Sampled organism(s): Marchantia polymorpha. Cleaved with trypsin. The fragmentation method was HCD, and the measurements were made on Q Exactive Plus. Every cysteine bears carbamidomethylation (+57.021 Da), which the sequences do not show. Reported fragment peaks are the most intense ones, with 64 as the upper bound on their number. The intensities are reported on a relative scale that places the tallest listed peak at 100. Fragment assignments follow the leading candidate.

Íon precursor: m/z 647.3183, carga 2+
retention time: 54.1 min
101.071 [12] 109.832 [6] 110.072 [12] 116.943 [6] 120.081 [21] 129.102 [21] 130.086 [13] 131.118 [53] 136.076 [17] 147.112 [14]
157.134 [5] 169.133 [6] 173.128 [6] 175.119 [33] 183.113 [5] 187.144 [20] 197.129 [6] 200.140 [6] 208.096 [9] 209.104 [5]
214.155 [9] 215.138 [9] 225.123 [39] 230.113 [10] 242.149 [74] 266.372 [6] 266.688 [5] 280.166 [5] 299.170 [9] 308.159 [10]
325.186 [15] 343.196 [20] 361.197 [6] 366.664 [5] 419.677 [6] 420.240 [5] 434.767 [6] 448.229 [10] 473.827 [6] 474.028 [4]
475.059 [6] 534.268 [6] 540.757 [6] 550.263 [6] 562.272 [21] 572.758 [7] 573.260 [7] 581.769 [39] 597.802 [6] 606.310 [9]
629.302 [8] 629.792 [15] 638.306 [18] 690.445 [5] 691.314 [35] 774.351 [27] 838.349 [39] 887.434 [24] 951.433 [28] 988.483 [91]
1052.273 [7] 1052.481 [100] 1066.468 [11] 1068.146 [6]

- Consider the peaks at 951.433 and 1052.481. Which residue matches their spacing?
  Between the peaks lies a gap of 101.048, matching threonine (T), for which the residue mass is 101.048.

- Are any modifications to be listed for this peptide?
  Yes, list oxidation on M5.

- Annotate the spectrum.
  y1 at 175.119; y2 at 361.197; y3 at 448.229; y4 at 562.272; y5 at 691.314; y6 at 838.349; y6^2 at 419.677; y7 at 951.433; y8 at 1052.481; b2 at 242.149; b3 at 343.196; y6-CH4SO at 774.351; y7-CH4SO at 887.434; y8-CH4SO at 988.483; y9-H2O^2 at 581.769; b2-NH3 at 225.123; b3-H2O at 325.186; a2 at 214.155; precursor-H2O^2 at 638.306; int TL-CO at 187.144; int TL-H2O at 197.129; int TL at 215.138; int QT at 230.113; imm. Q at 101.071

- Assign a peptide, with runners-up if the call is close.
  IQTLM(+15.99)ENSWR (confidence 99%)

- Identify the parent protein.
  Nuclear cap-binding protein subunit 1 (AXG93_620s1100, A0A176VS48), residues 227 to 236.

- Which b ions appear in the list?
  b2 and b3.

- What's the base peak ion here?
  m/z 1052.481 = y8; the last 8 residues (TLMENSWR), charge 1+.

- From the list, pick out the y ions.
  y1, y2, y3, y4, y5, y6, y7 and y8.